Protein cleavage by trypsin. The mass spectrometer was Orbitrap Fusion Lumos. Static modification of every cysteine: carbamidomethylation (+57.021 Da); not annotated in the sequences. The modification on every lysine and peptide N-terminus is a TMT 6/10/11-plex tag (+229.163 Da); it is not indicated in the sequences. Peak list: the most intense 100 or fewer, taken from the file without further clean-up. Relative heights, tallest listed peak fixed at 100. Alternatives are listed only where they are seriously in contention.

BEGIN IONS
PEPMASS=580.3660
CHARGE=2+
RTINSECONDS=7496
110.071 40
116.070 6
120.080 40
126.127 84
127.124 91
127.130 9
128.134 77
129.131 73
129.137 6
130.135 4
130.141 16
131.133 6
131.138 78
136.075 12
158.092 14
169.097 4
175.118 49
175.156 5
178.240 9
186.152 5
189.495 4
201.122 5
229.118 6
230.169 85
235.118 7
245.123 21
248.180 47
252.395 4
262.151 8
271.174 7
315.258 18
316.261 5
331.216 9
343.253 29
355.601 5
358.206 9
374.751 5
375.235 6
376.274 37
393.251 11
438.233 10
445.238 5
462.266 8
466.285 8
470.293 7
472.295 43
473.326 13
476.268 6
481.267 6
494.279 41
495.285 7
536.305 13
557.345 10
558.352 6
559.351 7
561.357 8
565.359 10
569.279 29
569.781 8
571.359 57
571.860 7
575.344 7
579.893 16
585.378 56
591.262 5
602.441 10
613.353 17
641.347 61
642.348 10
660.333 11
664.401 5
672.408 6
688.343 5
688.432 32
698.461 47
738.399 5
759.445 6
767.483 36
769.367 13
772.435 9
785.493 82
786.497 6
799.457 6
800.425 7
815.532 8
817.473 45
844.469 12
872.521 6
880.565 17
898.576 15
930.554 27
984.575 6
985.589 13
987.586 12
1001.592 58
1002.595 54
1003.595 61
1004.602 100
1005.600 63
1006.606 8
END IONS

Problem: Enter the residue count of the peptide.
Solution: Length: 8 residues.

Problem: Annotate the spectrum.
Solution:
m/z 175.118: y1 +R
m/z 262.151: y2 +S
m/z 375.235: y3 +L
m/z 462.266: y4 +S
m/z 575.344: y5 +L
m/z 688.432: y6 +L
m/z 817.473: y7 +E
m/z 343.253: b1 +L
m/z 472.295: b2 +E
m/z 585.378: b3 +L
m/z 698.461: b4 +L
m/z 785.493: b5 +S
m/z 898.576: b6 +L
m/z 158.092: y1-17
m/z 245.123: y2-17
m/z 358.206: y3-17
m/z 445.238: y4-17
m/z 799.457: y7-18
m/z 767.483: b5-18
m/z 880.565: b6-18
m/z 315.258: a1
m/z 571.359: p-18(2+)
m/z 230.169: tag ion
m/z 126.127: reporter ion
m/z 127.124: reporter ion
m/z 127.130: reporter ion
m/z 128.134: reporter ion
m/z 129.131: reporter ion
m/z 129.137: reporter ion
m/z 130.135: reporter ion
m/z 130.141: reporter ion
m/z 131.133: reporter ion
m/z 131.138: reporter ion
m/z 316.261: a1 M+1
m/z 571.860: p-18(2+) M+1
m/z 786.497: b5 M+1

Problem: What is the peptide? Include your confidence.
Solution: LELLSLSR
How sure: 99%
Not ruled out: n/a

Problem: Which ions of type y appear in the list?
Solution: y1, y2, y3, y4, y5, y6 and y7.